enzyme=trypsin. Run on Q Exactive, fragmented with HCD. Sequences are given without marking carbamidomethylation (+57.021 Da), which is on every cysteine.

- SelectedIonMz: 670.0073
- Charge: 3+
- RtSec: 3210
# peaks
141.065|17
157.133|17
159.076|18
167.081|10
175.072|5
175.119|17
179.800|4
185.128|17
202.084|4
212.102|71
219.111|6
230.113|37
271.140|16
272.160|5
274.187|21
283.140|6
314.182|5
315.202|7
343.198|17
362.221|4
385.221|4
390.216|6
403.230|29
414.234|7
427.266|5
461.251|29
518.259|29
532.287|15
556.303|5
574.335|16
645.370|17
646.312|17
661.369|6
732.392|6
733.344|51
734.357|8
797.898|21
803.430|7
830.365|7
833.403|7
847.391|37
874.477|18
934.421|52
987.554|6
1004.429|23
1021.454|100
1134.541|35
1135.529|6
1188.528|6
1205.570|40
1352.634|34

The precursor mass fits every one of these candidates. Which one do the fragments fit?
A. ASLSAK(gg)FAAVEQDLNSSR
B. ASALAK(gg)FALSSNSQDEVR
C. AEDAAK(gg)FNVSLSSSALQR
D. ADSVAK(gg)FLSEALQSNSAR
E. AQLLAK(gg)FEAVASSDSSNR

B

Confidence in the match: 0.99
Matched peaks:
141.065  b2-18
157.133  internal-AL-28
159.076  b2
175.072  internal-SS
175.119  y1
185.128  internal-AL
202.084  internal-SN
212.102  b3-18
219.111  internal-FA
230.113  b3
272.160  internal-SAL
274.187  y2
314.182  internal-AK(gg)
315.202  a4
343.198  b4
362.221  internal-K(gg)F-28
385.221  y3-18
390.216  internal-K(gg)F
403.230  y3
414.234  b5
427.266  internal-LAK(gg)
461.251  internal-AK(gg)F
518.259  y4
532.287  internal-AK(gg)FA
574.335  internal-LAK(gg)F
646.312  y5
733.344  y6
797.898  y13^2
803.430  b7
830.365  y7-17
833.403  y14^2
847.391  y7
874.477  b8
934.421  y8
987.554  b9
1004.429  y9-17
1021.454  y9
1134.541  y10
1188.528  y11-17
1205.570  y11
1352.634  y12